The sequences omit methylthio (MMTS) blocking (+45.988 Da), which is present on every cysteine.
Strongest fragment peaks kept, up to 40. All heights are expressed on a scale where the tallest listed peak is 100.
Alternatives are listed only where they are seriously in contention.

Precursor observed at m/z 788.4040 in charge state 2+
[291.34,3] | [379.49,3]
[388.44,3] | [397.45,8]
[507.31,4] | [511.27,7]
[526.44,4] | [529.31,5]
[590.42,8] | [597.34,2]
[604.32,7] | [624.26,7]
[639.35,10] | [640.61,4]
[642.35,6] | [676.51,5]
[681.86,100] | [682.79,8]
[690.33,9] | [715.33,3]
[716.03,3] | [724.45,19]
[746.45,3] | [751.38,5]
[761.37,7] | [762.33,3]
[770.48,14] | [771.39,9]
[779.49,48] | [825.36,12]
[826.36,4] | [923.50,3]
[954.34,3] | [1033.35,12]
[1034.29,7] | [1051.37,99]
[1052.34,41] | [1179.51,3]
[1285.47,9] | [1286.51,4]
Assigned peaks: y3 +GSK at 291.34, y6 +GYK at 639.35, y8 +GE at 825.36, y9 +E at 954.34, y10 +P at 1051.37, y10^2 at 526.44, y11 +K at 1179.51, y11^2 at 590.42, y13^2 +AT at 676.51, b12 at 1285.47, y10-18 at 1033.35, b5-18 at 507.31, b6-18 at 604.32, precursor-18^2 at 779.49, y8+i at 826.36, y10-18+i at 1034.29, y10+i at 1052.34, b12+i at 1286.51
Peptide call: (pyro)-QLATKPEGEGYKGSK (secure, 99%)
PTMs: cyclisation to pyroglutamate on the N-terminus
Chemical formula: C69H110N18O24
Calculated mass: 1574.7940 Da
Precursor error: -0.4 ppm
Intensity explained: 56%
Cleavages seen: 7 of 14
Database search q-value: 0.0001
Observed mass: 1574.793 Da
Residues whose order the peaks leave open: Q1-L2, A3-T4, G8-E9, G10-K12, G13-K15

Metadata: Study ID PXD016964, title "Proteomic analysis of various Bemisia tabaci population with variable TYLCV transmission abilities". Species: Bemisia tabaci. Adults ground in liquid nitrogen, TCA-acetone precipitation, urea solubilisation, DTT reduction, MMTS blocking, trypsin digestion, SPE desalting; nanoLC C18 on LTQ Orbitrap Velos, top-10 DDA, triplicate injections with blanks. Sample conditions: material: whole adult insects; medium: cotton seedlings. Digest: trypsin. Acquisition was done on LTQ Orbitrap Velos. Low-resolution MS/MS; allow 0.5 m/z on fragment masses.